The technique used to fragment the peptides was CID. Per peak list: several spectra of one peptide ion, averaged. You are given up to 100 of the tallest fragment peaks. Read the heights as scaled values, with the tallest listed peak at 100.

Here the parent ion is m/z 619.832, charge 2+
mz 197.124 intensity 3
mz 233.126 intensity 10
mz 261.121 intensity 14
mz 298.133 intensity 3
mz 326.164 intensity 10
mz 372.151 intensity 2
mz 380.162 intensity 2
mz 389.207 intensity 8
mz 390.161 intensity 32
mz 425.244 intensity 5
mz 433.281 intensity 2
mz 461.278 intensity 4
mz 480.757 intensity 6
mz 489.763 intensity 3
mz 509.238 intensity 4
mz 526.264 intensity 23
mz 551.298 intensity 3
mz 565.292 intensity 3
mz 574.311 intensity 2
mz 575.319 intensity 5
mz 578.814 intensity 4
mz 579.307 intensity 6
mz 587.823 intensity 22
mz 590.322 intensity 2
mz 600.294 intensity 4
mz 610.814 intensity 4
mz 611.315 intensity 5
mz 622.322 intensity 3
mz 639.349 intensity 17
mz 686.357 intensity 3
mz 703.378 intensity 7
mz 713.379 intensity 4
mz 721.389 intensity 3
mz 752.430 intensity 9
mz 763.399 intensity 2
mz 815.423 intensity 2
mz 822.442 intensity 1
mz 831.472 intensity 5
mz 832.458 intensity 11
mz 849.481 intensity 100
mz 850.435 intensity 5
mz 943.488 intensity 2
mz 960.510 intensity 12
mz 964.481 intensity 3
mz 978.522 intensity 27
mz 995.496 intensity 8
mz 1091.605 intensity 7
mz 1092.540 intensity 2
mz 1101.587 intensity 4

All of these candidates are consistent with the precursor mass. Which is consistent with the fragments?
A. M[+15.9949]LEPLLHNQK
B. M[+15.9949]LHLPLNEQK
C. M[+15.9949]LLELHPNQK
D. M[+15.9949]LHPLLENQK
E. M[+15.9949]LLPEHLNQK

Candidate A: M[+15.9949]LEPLLHNQK.

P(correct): 0.99
Ions assigned: [(389.207, "y3"), (526.264, "y4"), (639.349, "y5"), (752.430, "y6"), (849.481, "y7"), (425.244, "y7++"), (978.522, "y8"), (489.763, "y8++"), (1091.605, "y9"), (261.121, "b2"), (390.161, "b3"), (600.294, "b5"), (713.379, "b6"), (850.435, "b7"), (964.481, "b8"), (1092.540, "b9"), (509.238, "y4-NH3"), (622.322, "y5-NH3"), (960.510, "y8-H2O"), (480.757, "y8-H2O++"), (197.124, "b2-CH4SO"), (326.164, "b3-CH4SO"), (372.151, "b3-H2O"), (233.126, "a2"), (822.442, "a7"), (587.823, "precursor-CH4SO++"), (610.814, "precursor-H2O++"), (611.315, "precursor-NH3++"), (380.162, "HNQ internal"), (461.278, "PLLH internal"), (575.319, "PLLHN internal"), (703.378, "PLLHNQ internal")]